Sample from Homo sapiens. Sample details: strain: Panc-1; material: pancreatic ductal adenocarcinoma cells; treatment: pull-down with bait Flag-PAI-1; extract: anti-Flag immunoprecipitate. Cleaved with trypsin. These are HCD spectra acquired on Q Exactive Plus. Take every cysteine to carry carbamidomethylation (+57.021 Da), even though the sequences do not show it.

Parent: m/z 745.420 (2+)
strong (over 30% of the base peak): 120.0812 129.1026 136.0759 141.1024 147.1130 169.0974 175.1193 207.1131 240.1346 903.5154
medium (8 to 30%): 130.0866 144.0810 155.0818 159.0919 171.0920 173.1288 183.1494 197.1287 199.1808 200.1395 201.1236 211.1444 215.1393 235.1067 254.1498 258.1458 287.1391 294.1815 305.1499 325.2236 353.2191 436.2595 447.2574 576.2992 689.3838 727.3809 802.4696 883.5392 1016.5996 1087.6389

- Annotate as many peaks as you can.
  y1-H2O = 129.1026; y1-NH3 = 130.0866; immonium Y = 136.0759; y1 = 147.1130; a2 = 207.1131; b2 = 235.1067; internal-PAA = 240.1346; y2-NH3 = 258.1458; internal-PAAI = 353.2191; y4 = 447.2574; y5 = 576.2992; y6 = 689.3838; y7 = 802.4696; y8 = 903.5154; y9 = 1016.5996; y10 = 1087.6389

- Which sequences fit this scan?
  {"AYPAAITILETAQK": "firm, 99%"}

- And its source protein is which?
  E3 ubiquitin-protein ligase UBR5 (UBR5, O95071), residues 1125 to 1138.

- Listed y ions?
  y1, y4, y5, y6, y7, y8, y9 and y10.

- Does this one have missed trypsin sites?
  Missed cleavages: none.